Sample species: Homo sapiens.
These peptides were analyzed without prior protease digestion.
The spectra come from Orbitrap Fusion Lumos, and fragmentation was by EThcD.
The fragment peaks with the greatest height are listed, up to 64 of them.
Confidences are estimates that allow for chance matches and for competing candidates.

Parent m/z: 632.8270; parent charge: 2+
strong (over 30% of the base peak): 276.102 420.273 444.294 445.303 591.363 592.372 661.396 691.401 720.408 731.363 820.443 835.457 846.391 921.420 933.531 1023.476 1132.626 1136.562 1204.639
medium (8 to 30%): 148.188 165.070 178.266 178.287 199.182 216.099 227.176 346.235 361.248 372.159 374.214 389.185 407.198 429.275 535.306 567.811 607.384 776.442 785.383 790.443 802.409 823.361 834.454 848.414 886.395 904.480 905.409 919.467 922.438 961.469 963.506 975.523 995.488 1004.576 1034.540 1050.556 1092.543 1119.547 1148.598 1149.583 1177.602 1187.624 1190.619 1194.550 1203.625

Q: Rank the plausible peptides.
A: RVFDREIAQM 99%

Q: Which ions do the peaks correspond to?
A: 420.273 (c3), 535.306 (c4), 691.401 (c5), 731.363 (z6), 820.443 (c6), 846.391 (z7), 933.531 (c7), 1004.576 (c8), 1092.543 (z9), 1132.626 (c9)

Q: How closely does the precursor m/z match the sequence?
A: That is an error of 0.0 ppm, since the calculated m/z is 632.8270.